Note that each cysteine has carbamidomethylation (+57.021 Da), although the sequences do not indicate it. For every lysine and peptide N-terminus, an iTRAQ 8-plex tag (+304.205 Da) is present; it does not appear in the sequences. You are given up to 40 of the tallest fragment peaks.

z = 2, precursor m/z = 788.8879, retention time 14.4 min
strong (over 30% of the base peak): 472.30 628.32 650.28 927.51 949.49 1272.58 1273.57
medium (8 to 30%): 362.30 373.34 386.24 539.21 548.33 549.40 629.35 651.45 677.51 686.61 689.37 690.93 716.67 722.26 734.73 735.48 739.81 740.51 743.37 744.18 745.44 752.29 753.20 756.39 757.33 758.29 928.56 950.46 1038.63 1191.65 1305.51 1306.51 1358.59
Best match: GCQPSDIENPR (prob. 0.99)
Mods: only the fixed ones
Chemical formula: C57[13C]7H105N20[15N]O23S
Theoretical neutral mass: 1575.7618 Da
Precursor error: -0.4 ppm
Share of listed intensity explained: 54%
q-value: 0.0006
Neutral mass: 1575.761 Da
Annotated peaks:
  386.24 y3
  628.32 y5
  743.37 y6
  927.51 y8
  362.30 b1
  650.28 b3
  949.49 b6
  1191.65 b8
  1305.51 b9
  629.35 y5 iso1
  651.45 b3 iso1
  928.56 y8 iso1
  950.46 b6 iso1
  1306.51 b9 iso1

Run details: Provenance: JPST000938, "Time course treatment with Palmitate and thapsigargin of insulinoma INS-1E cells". The sample originates from Rattus rattus. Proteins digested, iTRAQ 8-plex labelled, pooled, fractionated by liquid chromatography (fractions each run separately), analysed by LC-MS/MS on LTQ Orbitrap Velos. Conditions of this sample: material: INS-1E insulinoma cells; strain: INS-1E. Enzyme used for proteolysis: trypsin. Instrument = LTQ Orbitrap Velos; fragmentation = CID. Fragment masses are of low resolution, good to about 0.5 m/z.